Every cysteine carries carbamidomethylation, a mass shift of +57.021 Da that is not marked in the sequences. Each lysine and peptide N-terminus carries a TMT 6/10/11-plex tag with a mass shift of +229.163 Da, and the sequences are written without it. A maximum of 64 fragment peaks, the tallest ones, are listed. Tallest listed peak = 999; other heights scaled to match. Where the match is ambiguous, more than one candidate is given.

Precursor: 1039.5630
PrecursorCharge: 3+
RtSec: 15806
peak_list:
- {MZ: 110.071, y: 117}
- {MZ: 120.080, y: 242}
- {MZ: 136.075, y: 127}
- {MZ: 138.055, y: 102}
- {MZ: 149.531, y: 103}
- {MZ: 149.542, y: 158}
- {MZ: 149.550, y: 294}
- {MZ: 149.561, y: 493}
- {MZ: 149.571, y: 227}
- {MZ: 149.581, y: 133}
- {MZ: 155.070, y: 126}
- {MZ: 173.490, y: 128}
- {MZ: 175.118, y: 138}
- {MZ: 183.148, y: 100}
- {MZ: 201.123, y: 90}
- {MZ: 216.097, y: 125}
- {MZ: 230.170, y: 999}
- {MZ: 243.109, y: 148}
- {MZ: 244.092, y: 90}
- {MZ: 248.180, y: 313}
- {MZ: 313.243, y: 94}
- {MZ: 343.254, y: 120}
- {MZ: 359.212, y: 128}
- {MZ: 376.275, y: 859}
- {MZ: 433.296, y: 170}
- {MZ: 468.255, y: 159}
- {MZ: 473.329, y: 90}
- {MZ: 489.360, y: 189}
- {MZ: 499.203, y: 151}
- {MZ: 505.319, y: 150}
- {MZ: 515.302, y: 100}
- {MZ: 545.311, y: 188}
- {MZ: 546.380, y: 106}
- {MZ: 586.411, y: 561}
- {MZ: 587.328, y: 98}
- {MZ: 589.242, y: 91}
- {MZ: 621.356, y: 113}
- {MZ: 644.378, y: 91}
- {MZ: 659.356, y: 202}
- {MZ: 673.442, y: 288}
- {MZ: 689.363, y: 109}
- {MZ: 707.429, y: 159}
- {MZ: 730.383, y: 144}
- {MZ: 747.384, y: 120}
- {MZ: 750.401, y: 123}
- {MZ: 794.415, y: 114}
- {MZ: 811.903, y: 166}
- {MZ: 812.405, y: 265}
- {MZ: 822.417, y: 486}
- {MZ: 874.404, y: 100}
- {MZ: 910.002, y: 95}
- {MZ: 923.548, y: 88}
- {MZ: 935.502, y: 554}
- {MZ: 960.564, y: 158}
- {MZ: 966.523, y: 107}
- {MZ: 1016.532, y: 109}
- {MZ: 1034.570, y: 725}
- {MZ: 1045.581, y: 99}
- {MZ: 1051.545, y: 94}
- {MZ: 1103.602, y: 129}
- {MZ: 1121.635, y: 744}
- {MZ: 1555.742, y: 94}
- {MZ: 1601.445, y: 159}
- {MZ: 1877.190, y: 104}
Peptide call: ESVNYLVSQQNMFLIPTSYSPLK
Probability correct: 0.99
Other contenders: -
Elemental formula: C137[13C]8H228N30[15N]2O41S
Matched intensity: 50%
Observed mass: 3115.667 Da
Peak annotations:
230.170,tag ion
376.275,y1+
1121.635,y8+
1034.570,b7+
586.411,y3+
935.502,b6+
822.417,b5+
673.442,y4+
120.080,immonium F
659.356,b4+
489.360,y2+
545.311,b3+
243.109,int(QN)
359.212,b1+
136.075,immonium Y
216.097,int(SQ)

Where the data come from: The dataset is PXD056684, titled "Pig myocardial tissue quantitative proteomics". The sample analysed here came from Sus scrofa domesticus. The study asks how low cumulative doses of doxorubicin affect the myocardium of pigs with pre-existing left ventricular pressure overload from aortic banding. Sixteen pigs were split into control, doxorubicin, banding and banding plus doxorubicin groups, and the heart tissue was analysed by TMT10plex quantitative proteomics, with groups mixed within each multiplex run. Sample conditions: strain: Large White; material: myocardial tissue. The sample was digested using trypsin. MS2 spectra: HCD, acquired on Orbitrap Fusion.